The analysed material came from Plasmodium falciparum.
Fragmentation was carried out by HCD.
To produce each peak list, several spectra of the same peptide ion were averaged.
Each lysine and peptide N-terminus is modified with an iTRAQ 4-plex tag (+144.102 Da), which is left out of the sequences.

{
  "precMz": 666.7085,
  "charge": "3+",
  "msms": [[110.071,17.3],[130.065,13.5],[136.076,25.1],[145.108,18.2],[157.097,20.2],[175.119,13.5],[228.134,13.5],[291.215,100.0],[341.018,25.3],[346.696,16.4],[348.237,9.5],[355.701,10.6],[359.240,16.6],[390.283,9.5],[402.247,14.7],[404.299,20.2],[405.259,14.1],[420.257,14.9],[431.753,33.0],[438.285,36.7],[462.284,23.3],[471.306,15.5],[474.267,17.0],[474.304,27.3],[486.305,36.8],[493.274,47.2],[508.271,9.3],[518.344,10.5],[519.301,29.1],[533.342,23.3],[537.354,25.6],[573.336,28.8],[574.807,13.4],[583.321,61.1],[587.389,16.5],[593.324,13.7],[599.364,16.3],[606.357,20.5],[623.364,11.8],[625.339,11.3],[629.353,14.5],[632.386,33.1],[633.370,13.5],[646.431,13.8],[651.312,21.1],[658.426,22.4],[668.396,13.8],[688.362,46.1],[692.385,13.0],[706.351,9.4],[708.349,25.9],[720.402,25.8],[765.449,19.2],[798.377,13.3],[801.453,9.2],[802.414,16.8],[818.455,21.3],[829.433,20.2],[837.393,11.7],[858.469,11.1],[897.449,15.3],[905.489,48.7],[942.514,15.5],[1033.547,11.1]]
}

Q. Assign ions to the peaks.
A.
m/z 291.215: y(1)+
m/z 493.274: y(3)+
m/z 606.357: y(4)+
m/z 720.402: y(5)+
m/z 486.305: b(3)+
m/z 623.364: b(4)+
m/z 355.701: b(5)++
m/z 583.321: b(9)++
m/z 692.385: b(5)-H2O+
m/z 346.696: b(5)-H2O++
m/z 574.807: b(9)-NH3++
m/z 110.071: imm H
m/z 145.108: intact tag

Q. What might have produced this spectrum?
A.
#1 LLDHSILNDINISDK: 0.99

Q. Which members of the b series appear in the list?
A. b3, b4, b5 and b9.

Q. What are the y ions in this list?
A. y1, y3, y4 and y5.